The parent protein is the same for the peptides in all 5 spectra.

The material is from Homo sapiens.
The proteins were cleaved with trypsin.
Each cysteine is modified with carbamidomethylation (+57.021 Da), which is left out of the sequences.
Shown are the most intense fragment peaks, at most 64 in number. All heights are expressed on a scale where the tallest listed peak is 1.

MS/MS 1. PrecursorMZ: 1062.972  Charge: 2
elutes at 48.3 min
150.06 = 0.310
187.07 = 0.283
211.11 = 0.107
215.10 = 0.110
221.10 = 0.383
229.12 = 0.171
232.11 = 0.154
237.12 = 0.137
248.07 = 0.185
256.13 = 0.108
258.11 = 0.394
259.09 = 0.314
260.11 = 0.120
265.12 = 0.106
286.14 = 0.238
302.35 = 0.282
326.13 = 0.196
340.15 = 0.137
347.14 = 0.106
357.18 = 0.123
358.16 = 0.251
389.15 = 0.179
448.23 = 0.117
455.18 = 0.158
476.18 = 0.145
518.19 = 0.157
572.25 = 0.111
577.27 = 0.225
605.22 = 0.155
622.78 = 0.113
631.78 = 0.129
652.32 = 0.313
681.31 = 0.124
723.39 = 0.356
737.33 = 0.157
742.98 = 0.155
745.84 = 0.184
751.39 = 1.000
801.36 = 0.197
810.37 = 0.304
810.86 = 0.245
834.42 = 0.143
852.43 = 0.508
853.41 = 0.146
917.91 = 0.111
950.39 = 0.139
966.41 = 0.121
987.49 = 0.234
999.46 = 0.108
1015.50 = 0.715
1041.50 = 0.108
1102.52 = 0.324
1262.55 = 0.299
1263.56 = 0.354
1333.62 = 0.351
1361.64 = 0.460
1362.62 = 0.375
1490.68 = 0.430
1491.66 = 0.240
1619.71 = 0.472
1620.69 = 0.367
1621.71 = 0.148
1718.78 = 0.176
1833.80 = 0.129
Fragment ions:
751.39	b7
1015.50	b9
852.43	b8
1619.71	b14
1361.64	b12
1490.68	b13
258.11	internal-DAA
221.10	y2
1620.69	y14
723.39	a7
1263.56	b11 isotope
1102.52	b10
259.09	internal-EE
652.32	b6
150.06	y1
810.37	b14(2+)
1262.55	b11
187.07	internal-DA
358.16	internal-VEE
286.14	internal-VDA
801.36	b14-18(2+)
248.07	internal-SC
745.84	b13(2+)
389.15	y4-18
1718.78	b15
229.12	internal-VE
518.19	internal-CVEE
737.33	b13-17(2+)
232.11	internal-CV-28
476.18	internal-SCVE
834.42	b8-18
340.15	internal-VEE-18
237.12	internal-TY-28
631.78	b11(2+)
1833.80	b16
681.31	b12(2+)
357.18	internal-VDAA
260.11	internal-CV
448.23	b4
622.78	b11-18(2+)
215.10	internal-VD
211.11	internal-VE-18
347.14	internal-SCV
265.12	internal-TY
Sequence: SRGFGFVTYSCVEEVDAAM 0.99

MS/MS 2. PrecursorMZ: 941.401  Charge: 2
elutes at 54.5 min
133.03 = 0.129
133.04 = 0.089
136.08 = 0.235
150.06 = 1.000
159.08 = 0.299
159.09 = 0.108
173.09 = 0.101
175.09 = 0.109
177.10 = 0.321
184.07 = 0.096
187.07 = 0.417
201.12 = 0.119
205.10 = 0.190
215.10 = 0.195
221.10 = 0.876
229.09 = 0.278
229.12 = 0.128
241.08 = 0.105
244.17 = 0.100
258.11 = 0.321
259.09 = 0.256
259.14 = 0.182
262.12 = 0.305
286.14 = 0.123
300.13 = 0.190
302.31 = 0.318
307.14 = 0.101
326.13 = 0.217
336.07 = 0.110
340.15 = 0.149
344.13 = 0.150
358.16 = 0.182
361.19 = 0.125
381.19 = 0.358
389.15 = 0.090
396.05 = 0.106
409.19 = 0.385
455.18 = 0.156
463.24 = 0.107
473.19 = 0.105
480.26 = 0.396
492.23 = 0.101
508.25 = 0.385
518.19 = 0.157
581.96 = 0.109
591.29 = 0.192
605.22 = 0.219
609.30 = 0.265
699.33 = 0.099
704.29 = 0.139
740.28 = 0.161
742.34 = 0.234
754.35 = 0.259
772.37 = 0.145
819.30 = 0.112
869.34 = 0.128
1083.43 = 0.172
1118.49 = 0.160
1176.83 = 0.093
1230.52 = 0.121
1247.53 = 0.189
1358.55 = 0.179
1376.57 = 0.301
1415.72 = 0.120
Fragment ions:
150.06	y1
221.10	y2
187.07	internal-DA
480.26	a5
508.25	b5
409.19	b4
381.19	a4
258.11	internal-DAA
177.10	a2
262.12	b3
1376.57	b12
159.08	internal-DA-28
609.30	b6
754.35	b7-18
259.09	internal-EE
136.08	Y immonium
215.10	internal-VD
591.29	b6-18
205.10	b2
1247.53	b11
1358.55	b12-18
1118.49	b10
518.19	internal-CVEE
772.37	b7
229.12	internal-VE
286.14	internal-VDA
201.12	internal-VT
473.19	internal-EEVD
241.08	internal-EE-18
389.15	y4-18
133.04	C(cam) immonium
Sequence: GFGFVTYSCVEEVDAAM 0.99

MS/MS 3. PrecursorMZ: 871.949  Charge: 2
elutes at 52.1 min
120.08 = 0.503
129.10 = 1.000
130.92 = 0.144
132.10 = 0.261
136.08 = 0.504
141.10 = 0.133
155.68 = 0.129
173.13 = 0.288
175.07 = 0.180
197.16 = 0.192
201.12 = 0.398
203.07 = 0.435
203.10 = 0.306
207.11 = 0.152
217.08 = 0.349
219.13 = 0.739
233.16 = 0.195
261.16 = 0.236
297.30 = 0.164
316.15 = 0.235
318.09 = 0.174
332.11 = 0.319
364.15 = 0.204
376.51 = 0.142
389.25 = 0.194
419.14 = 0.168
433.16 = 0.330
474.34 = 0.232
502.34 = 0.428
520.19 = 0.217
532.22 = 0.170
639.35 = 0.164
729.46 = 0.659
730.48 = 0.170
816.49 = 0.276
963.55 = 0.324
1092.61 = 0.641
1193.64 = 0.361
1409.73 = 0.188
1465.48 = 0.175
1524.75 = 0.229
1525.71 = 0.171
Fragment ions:
219.13	y2
729.46	b7
1092.61	b10
120.08	F immonium
203.07	internal-DS
502.34	b4
201.12	y2-18
217.08	internal-TD
433.16	internal-TTDD
963.55	b9
332.11	internal-TDD
203.10	internal-TT
816.49	b8
132.10	y1
261.16	internal-LF
316.15	y3-18
1524.75	b14
233.16	internal-LF-28
389.25	b3
1409.73	b13
175.07	internal-DS-28
318.09	internal-DDS
532.22	y5-18
639.35	b12-17(2+)
Sequence: KLFIGGLSFETTDDSL 0.99

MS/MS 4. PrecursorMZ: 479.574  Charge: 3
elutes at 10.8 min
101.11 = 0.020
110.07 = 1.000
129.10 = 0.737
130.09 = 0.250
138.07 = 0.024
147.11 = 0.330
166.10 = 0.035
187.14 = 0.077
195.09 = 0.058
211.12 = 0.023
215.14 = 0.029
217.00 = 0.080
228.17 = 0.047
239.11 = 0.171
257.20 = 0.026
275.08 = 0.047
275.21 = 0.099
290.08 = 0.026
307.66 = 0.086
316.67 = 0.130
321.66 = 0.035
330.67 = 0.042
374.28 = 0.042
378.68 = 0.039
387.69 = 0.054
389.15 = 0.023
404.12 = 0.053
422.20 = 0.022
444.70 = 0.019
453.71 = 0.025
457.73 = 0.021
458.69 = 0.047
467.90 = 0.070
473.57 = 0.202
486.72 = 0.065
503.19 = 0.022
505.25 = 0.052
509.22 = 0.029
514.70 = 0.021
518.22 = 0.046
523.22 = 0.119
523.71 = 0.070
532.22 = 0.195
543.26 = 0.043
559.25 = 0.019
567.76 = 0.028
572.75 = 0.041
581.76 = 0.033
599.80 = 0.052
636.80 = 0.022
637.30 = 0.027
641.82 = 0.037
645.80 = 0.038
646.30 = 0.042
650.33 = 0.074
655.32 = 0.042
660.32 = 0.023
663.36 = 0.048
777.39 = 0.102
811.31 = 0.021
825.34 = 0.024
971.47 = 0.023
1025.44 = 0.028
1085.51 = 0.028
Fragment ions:
110.07	H immonium
129.10	y1-18
147.11	y1
130.09	y1-17
473.57	precursor-18(3+)
532.22	b9(2+)
239.11	b2
523.22	b9-18(2+)
777.39	y6
275.21	y2
187.14	internal-TI-28
650.33	y11(2+)
523.71	b9-17(2+)
195.09	internal-GH
387.69	b7(2+)
404.12	internal-NCE
599.80	y10(2+)
505.25	b5-18
663.36	y5
458.69	b8-18(2+)
275.08	internal-NC
228.17	internal-VK
543.26	y9(2+)
646.30	b11(2+) isotope
330.67	b6(2+)
374.28	y3
572.75	b10-18(2+)
378.68	b7-18(2+)
645.80	b11(2+)
641.82	y11-17(2+)
321.66	b6-18(2+)
581.76	b10(2+)
215.14	internal-TI
1085.51	y9
637.30	b11-17(2+)
290.08	internal-CE
257.20	y2-18
389.15	internal-CEV
660.32	b6
211.12	a2
971.47	y8
503.19	internal-NCEV
636.80	b11-18(2+)
457.73	y7(2+)
101.11	K immonium
Sequence: HTINGHNCEVKK 0.99

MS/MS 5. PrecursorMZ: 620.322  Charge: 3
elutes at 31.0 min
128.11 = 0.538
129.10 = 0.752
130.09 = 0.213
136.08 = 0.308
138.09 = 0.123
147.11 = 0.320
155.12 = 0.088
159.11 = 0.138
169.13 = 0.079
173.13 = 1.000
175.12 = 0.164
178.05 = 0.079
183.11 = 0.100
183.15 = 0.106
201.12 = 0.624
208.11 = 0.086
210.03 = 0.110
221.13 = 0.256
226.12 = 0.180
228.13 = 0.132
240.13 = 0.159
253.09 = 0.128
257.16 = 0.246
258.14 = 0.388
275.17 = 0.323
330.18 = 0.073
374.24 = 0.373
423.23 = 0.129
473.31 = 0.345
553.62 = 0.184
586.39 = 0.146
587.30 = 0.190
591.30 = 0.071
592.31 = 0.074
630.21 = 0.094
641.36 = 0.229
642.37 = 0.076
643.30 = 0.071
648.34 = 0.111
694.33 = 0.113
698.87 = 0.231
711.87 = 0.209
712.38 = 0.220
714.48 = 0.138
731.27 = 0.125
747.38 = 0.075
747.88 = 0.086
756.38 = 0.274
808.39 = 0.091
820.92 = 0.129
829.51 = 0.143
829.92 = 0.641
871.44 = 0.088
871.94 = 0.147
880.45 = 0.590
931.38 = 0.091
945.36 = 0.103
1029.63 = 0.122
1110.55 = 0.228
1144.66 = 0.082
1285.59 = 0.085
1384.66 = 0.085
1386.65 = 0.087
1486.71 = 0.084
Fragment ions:
173.13	a2
129.10	y1-18
829.92	y14(2+)
201.12	b2
880.45	y15(2+)
258.14	y2-17
374.24	y3
473.31	y4
275.17	y2
147.11	y1
756.38	y13(2+)
257.16	y2-18
698.87	y12(2+)
641.36	y11(2+)
130.09	y1-17
553.62	y14(3+)
871.94	y15-17(2+)
586.39	y5
829.51	y7
714.48	y6
228.13	internal-VQ
820.92	y14-18(2+)
253.09	internal-DH
138.09	y2(2+)
1029.63	y9
183.11	b2-18
931.38	b8
871.44	y15-18(2+)
1386.65	b12
747.88	y13-17(2+)
1144.66	y10
747.38	y13-18(2+)
330.18	b3-18
Sequence: VTFDDHDTVDKIVVQK 0.99

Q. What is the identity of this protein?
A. Heterogeneous nuclear ribonucleoprotein A3 (HNRNPA3, P51991).

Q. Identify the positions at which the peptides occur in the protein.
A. KLFIGGLSFETTDDSL (36-51), SRGFGFVTYSCVEEVDAAM (75-93), GFGFVTYSCVEEVDAAM (77-93), VTFDDHDTVDKIVVQK (172-187), HTINGHNCEVKK (189-200).

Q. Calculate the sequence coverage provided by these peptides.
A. That is 63 of 378 residues, so 17%.